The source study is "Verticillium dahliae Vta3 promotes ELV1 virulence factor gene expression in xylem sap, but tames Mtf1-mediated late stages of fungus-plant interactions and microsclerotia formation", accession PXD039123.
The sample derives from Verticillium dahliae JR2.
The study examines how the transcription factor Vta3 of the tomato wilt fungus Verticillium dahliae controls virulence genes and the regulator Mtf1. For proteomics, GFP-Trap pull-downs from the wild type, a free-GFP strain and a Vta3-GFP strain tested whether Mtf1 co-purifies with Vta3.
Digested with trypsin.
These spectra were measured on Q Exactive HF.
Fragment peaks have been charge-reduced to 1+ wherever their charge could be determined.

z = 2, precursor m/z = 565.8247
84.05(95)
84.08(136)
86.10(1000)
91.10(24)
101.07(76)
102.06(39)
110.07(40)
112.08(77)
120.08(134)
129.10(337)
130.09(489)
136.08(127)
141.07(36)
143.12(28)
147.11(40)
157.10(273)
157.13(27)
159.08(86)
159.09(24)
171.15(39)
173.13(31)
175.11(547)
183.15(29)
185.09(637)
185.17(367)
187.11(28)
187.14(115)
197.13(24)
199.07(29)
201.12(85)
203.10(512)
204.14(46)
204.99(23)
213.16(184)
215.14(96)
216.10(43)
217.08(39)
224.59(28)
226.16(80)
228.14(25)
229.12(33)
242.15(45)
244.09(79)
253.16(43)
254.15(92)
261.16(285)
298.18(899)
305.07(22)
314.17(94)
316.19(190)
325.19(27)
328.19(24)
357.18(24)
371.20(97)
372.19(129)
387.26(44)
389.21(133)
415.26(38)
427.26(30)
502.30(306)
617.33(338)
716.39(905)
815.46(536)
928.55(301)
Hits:
#1 TTLVVDLQGGK (prob. 99%)
Chemical formula: C49H87N13O17
Mass error: +0.5 ppm
Protein: ATP-dependent (S)-NAD(P)H-hydrate dehydratase (BJF96_g10130, A0A2J8D5C3)
Residues: 238-248
Protein's organism: Verticillium dahliae
Precursor neutral mass: 1129.635 Da
Order not fixed by the main ion series: none
Peaks accounted for:
ion	m/z
immonium L/I	86.10
y7	716.39
b3-18	298.18
b2-18	185.09
a2	175.11
y8	815.46
b2	203.10
y1-17	130.09
internal LV-28	185.17
y6	617.33
y1-18	129.10
y5	502.30
y9	928.55
y3	261.16
b3	316.19
internal LV	213.16
immonium K-17	84.08
y4	389.21
y4-17	372.19
internal TL-28	187.14
y4-18	371.20
internal TL	215.14
immonium Q-17	84.05
internal VVD	314.17
internal DL-28	201.12
immonium Q	101.07
y2	204.14
internal LQ	242.15
a4	387.26
y1	147.11
b4	415.26
internal DL	229.12
internal LVVD	427.26
y2-17	187.11
internal VDL	328.19
internal DLQ	357.18
internal TL-18	197.13